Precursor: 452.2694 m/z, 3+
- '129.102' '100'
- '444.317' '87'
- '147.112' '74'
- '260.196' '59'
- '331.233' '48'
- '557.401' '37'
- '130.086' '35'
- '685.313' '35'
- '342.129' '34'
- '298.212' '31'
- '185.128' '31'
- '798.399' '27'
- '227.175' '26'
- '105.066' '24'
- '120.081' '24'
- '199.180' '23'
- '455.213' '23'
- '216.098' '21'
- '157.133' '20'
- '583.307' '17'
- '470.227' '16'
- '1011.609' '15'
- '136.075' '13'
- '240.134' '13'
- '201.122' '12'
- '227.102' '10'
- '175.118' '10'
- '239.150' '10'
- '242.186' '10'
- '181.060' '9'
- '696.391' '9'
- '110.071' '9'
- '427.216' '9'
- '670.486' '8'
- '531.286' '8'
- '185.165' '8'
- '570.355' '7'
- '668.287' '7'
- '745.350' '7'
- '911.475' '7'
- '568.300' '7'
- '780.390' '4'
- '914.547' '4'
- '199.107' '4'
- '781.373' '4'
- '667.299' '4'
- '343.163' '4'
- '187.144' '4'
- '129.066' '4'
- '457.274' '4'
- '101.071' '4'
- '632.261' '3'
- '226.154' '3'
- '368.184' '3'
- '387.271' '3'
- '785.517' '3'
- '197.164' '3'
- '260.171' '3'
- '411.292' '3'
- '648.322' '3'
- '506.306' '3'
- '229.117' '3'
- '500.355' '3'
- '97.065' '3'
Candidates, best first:
1) SQKPEDLILALK	99%
Modifications: none; Molecular formula: C61H107N15O19; Calculated monoisotopic mass: 1353.7868 Da; Error: -0.3 ppm; Matched intensity: 80%; Protein match: Vitellogenin (MEDL_8662, A0A8S3QDI8); Location: 587-598; Observed mass: 1353.786 Da
Fragment annotation: [(147.112, "y1"), (260.196, "y2"), (331.233, "y3"), (444.317, "y4"), (557.401, "y5"), (670.486, "y6"), (785.517, "y7"), (914.547, "y8"), (1011.609, "y9"), (506.306, "y9²⁺"), (570.355, "y10²⁺"), (216.098, "b2"), (685.313, "b6"), (343.163, "b6²⁺"), (798.399, "b7"), (911.475, "b8"), (129.102, "y1-H2O"), (130.086, "y1-NH3"), (242.186, "y2-H2O"), (667.299, "b6-H2O"), (668.287, "b6-NH3"), (780.390, "b7-H2O"), (781.373, "b7-NH3"), (157.133, "internal-LA-CO"), (185.128, "internal-LA"), (199.107, "internal-PE-CO"), (199.180, "internal-LI-CO"), (201.122, "internal-DL-CO"), (226.154, "internal-KP"), (227.102, "internal-PE"), (227.175, "internal-LI"), (229.117, "internal-DL"), (298.212, "internal-ILA"), (342.129, "internal-PED"), (455.213, "internal-PEDL"), (470.227, "internal-KPED"), (568.300, "internal-PEDLI"), (101.071, "Imm-Q")]

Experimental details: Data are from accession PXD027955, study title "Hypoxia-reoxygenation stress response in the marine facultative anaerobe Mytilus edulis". The specimen is from Mytilus edulis. Sample details: material: digestive gland mitochondria; extract: phosphoprotein enrichment; treatment: normoxic control. The proteins were cleaved with trypsin. The peptides were measured on Q Exactive.